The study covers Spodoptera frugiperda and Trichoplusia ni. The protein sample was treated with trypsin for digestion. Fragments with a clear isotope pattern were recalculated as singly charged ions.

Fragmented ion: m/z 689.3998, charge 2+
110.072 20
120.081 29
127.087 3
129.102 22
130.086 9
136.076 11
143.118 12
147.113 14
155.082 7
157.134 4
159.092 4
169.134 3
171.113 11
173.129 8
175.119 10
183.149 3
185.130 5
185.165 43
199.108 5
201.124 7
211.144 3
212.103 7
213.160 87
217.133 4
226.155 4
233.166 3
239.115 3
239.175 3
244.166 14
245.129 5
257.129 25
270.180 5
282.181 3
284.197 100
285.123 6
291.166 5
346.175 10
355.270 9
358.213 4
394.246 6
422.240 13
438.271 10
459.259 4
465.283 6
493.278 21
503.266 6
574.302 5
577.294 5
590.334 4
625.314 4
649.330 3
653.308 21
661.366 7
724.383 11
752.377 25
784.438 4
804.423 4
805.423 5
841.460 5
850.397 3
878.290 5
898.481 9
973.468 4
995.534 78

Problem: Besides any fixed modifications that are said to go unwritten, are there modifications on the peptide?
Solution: Yes, record carbamidomethylation on C11.

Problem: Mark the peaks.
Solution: 147.113 [y1+], 244.166 [y2+], 503.266 [y4+], 574.302 [y5+], 784.438 [y7+], 841.460 [y8+], 898.481 [y9+], 995.534 [y10+], 213.160 [b2+], 284.197 [b3+], 129.102 [y1-H2O+], 130.086 [y1-NH3+], 226.155 [y2-H2O+], 185.165 [a2+], 127.087 [internal-PG-CO], 143.118 [internal-VA-CO], 155.082 [internal-PG], 157.134 [internal-LA-CO], 171.113 [internal-VA], 183.149 [internal-PL-CO], 185.130 [internal-LA], 211.144 [internal-PL], 212.103 [internal-PGG], 270.180 [internal-VAV], 282.181 [internal-PLA], 422.240 [internal-PGGPL], 493.278 [internal-PGGPLA]

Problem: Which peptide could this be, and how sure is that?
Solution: IVAVPGGPLAC[Carbamidomethyl]VPK 99%

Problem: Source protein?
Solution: GPI ethanolamine phosphate transferase 3 isoform X1 (LOC118266152, A0A9R0EHN4, Spodoptera frugiperda), residues 71 to 84; the same sequence is also encoded elsewhere (other genes: 1).

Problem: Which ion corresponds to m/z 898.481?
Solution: m/z: 898.481 | Ion: y9+ | Description: the last 9 residues (GGPLACVPK), charge 1+